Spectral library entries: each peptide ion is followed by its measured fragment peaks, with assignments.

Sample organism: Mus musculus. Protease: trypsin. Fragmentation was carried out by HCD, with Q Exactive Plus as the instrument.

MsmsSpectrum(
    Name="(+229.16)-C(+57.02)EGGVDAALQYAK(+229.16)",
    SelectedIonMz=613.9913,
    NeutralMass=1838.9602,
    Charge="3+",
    peak_list=[(101.071,11,"immonium Q"),(110.071,8),(136.075,31,"immonium Y"),(157.133,9,"internal AL-CO"),(185.128,6,"internal AL"),(187.071,7,"internal EG"),(215.102,13,"internal VD"),(230.169,51,"intact tag"),(242.149,17,"internal LQ"),(247.107,10),(352.682,17),(360.714,16),(366.679,21),(376.274,81,"y1"),(390.200,10,"b1"),(418.743,8),(424.193,23),(447.311,100,"y2"),(459.711,16),(463.306,8),(519.242,15,"b2"),(556.364,19),(576.263,12,"b3"),(610.374,82,"y3"),(633.284,52,"b4"),(642.375,8),(704.357,6,"a5"),(718.862,7),(720.422,6,"y4-H2O"),(721.406,22,"y4-NH3"),(732.352,19,"b5"),(738.432,31,"y4"),(755.457,7),(786.416,9),(847.378,91,"b6"),(851.515,6,"y5"),(918.415,48,"b7"),(961.456,8,"a8"),(989.452,55,"b8"),(1102.535,8,"b9")]
)
Confidence: firm

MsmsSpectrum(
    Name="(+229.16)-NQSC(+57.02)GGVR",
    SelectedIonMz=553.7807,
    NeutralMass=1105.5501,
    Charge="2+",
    peak_list=[(107.967,43),(112.087,9,"immonium R-NH3"),(115.086,13),(133.043,13,"immonium C(cam)"),(133.982,9),(156.948,9),(158.092,34,"y1-NH3"),(164.920,25),(175.118,75,"y1"),(188.159,9),(230.169,100,"intact tag"),(245.180,20),(247.196,22),(248.180,23),(262.207,18),(274.017,34),(298.878,17),(305.660,10),(343.175,18),(344.213,22,"b1"),(372.881,59),(384.003,11),(390.876,12),(428.852,11),(472.271,19,"b2"),(479.807,9),(496.183,13),(501.800,15),(522.264,33),(545.270,16,"parent-NH3^2"),(559.302,11,"b3"),(635.291,9,"y6"),(776.353,12,"b5"),(833.373,41,"b6"),(877.387,17),(904.443,9),(932.430,11),(948.423,21),(949.427,42),(951.435,47)]
)
Confidence: firm